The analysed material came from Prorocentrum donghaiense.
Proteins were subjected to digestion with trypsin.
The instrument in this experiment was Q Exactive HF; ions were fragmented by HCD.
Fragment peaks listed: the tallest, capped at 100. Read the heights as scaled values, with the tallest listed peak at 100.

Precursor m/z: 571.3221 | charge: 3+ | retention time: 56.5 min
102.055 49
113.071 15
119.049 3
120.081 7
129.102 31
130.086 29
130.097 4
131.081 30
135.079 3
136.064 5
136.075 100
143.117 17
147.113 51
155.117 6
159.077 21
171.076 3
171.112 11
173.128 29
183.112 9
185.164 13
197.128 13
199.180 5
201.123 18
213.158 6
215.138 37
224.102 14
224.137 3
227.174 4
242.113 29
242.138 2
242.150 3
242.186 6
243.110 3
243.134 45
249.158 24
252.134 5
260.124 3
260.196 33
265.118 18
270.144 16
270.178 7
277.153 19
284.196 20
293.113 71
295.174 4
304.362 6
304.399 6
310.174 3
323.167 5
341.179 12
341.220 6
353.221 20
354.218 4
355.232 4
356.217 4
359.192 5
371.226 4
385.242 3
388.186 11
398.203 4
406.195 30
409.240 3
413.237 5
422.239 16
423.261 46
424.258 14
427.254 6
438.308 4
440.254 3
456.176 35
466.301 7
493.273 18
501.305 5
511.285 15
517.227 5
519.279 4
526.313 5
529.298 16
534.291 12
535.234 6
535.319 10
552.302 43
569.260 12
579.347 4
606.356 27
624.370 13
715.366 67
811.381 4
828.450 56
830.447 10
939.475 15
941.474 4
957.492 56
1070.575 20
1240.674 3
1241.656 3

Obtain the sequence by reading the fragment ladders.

The uncharged mass of the precursor at m/z 571.3221 (3+) is 1710.944 Da.

For the y series, read from the C-terminus and start from water plus a proton (19.018):
y1 147.113: +128.095 = K
y2 260.196: +113.083 = L/I
y3 423.261: +163.065 = Y
y4 552.302: +129.041 = E
y5 715.366: +163.064 = Y
y6 828.450: +113.084 = L/I
y7 957.492: +129.042 = E
y8 1070.575: +113.083 = L/I
y10 1240.674: +170.099 = possibly A + V, or G + L/I
From the end of the y ladder to the whole peptide (MH+): 471.28 = a gap (residues unknown)

b ladder, starting at 1.007 for a proton, read from the N-terminus:
b2 159.077: +158.070 = possibly A + S, or G + T
b3 260.124: +101.047 = T
b4 359.192: +99.068 = V
b6 529.298: +170.106 = possibly A + V, or G + L/I

The complement of y 1240.674 lies 113.09 from b 359.192: L/I
The complement of y 1240.674 lies 57.01 from b 529.298: G
The complement of y 1070.575 lies 113.09 from b 529.298: L/I

Sequence with mass gaps: [gap 158.070]TVLGLLELYEYLK. Any L could be I.

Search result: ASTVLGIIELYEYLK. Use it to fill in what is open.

158.070 Da is AS, whose residues add up to 158.069.
Whole peptide: calculated 1710.944 Da, measured 1710.944.

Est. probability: 99%
Assignments: 147.113 is y1; 260.196 is y2; 423.261 is y3; 552.302 is y4; 715.366 is y5; 828.450 is y6; 957.492 is y7; 1070.575 is y8; 1240.674 is y10; 159.077 is b2; 260.124 is b3; 359.192 is b4; 529.298 is b6; 129.102 is y1-H2O; 130.086 is y1-NH3; 242.186 is y2-H2O; 534.291 is y4-H2O; 939.475 is y7-H2O; 242.113 is b3-H2O; 341.179 is b4-H2O; 511.285 is b6-H2O; 624.370 is b7-H2O; 131.081 is a2; 501.305 is a6; 143.117 is int. LG-CO; 171.112 is int. LG; 173.128 is int. TV-CO; 183.112 is int. TV-H2O; 185.164 is int. VL-CO; 199.180 is int. II-CO; 201.123 is int. TV; 213.158 is int. VL; 215.138 is int. IE-CO; 227.174 is int. II; 243.134 is int. IE; 249.158 is int. LY-CO; 265.118 is int. YE-CO; 277.153 is int. LY; 284.196 is int. LGI; 293.113 is int. YE; 356.217 is int. IIE; 371.226 is int. TVLG; 388.186 is int. ELY-H2O; 406.195 is int. ELY; 413.237 is int. GIIE; 456.176 is int. YEY; 519.279 is int. IELY; 569.260 is int. LYEY; 102.055 is imm. E; 136.075 is imm. Y